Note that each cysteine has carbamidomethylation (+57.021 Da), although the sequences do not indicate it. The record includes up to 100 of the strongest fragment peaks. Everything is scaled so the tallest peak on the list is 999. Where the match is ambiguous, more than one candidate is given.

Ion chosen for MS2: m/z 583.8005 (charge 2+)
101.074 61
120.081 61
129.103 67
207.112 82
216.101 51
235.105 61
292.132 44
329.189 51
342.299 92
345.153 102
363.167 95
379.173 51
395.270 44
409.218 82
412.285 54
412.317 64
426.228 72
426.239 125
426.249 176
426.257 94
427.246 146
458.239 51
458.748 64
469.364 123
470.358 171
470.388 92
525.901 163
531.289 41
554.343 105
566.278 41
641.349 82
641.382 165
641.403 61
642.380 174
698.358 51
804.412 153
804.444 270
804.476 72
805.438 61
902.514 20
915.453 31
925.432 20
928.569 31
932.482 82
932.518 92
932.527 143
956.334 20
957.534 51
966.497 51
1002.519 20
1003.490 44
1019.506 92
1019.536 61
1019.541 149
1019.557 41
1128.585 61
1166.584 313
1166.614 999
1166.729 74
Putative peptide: FSQYSKPGPR (confidence 0.99)
Calculated monoisotopic mass: 1165.5880 Da; Precursor error: -1.3 ppm; Bonds covered: 7 of 9; Protein match: Oxygen-independent coproporphyrinogen III oxidase (hemN, O25376); Protein positions: 9-18; Protein's organism: Helicobacter pylori; Order taken from the database: G8-R10
Ions assigned:
* 120.081 = imm(F)
* 207.112 = a2
* 235.105 = b2
* 329.189 = y3
* 345.153 = b3-H2O
* 363.167 = b3
* 409.218 = y4-NH3
* 426.249 = y4
* 458.239 = y8-NH3²⁺
* 554.343 = y5
* 641.382 = y6
* 804.444 = y7
* 915.453 = y8-NH3
* 932.482 = y8
* 1002.519 = y9-NH3
* 1019.536 = y9

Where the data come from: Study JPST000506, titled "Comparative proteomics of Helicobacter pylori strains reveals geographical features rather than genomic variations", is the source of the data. The sample: organism: Helicobacter pylori. Peptides were generated by digestion with trypsin.